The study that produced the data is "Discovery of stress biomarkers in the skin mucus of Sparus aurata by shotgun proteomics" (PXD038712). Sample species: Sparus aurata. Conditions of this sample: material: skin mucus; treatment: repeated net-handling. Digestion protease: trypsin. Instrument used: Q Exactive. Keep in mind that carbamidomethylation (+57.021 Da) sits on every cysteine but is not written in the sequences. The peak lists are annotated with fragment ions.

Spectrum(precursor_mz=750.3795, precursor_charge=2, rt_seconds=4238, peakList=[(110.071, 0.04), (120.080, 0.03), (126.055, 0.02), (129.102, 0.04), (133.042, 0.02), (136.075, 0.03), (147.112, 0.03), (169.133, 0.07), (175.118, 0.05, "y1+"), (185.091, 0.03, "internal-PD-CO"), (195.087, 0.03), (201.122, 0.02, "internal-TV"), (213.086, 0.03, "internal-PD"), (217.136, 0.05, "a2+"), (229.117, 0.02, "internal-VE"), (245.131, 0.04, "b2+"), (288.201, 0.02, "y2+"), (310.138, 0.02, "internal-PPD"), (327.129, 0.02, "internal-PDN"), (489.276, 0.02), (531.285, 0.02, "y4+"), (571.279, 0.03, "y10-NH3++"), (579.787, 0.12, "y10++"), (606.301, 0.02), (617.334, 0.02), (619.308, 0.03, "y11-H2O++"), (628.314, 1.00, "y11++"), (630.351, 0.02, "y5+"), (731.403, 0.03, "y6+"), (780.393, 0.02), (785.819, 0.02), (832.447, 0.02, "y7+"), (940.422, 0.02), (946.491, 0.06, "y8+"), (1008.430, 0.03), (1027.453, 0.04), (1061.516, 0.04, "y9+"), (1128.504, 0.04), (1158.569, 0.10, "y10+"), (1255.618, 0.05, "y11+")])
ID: LMPPDNTTVENLR
Probability: 99%
Mods: none; Molecular formula: C63H106N18O22S; Monoisotopic mass: 1498.7450 Da; Explained intensity: 78%; Backbone bonds with an ion: 10 of 12; Protein: ubiquitinyl hydrolase 1 (USP9X, A0A671XWB2); Measured neutral mass: 1498.744 Da